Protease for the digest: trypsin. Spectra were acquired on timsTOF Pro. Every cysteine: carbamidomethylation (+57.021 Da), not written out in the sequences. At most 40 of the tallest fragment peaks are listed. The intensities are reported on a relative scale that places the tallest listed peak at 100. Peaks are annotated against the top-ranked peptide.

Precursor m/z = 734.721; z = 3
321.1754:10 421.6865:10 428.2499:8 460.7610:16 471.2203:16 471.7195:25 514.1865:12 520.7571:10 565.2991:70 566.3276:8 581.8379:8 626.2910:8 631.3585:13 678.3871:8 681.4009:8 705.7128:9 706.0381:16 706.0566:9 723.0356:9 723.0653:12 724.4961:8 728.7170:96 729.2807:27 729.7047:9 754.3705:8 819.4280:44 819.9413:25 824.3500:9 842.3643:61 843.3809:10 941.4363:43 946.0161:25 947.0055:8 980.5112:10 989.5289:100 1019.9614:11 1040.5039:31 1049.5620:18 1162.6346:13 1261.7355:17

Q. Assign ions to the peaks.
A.
mz,ion
321.1754,y3
421.6865,b8²⁺
428.2499,SQIV internal
460.7610,y8²⁺
471.2203,b9²⁺
514.1865,b5
520.7571,b10²⁺
565.2991,y5
581.8379,y10²⁺
631.3585,y11²⁺
678.3871,y6
705.7128,y19³⁺
728.7170,parent-H2O³⁺
729.2807,b7
754.3705,b14-NH3²⁺
819.4280,b15²⁺
824.3500,b8-H2O
842.3643,b8
941.4363,b9
946.0161,y17²⁺
980.5112,y18-H2O²⁺
989.5289,y18²⁺
1040.5039,b10
1049.5620,y9
1162.6346,y10
1261.7355,y11

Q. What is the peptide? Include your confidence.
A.
  SHSSDSQIVVIENKIPFSSK (0.99)